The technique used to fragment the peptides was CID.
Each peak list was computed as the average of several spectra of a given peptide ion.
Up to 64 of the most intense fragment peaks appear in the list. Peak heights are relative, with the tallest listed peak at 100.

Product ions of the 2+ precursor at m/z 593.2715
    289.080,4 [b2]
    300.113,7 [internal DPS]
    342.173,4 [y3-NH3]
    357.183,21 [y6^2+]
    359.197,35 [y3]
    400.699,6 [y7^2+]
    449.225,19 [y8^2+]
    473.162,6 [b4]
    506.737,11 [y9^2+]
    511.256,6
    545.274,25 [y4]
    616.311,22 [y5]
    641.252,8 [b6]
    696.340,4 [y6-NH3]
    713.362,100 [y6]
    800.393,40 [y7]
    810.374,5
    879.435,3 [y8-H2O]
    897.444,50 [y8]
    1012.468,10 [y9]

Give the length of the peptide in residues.
10 residues.

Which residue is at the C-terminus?
R (arginine).

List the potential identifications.
1. [+42.0106]-MDPSPAWPSR (prob. 99%)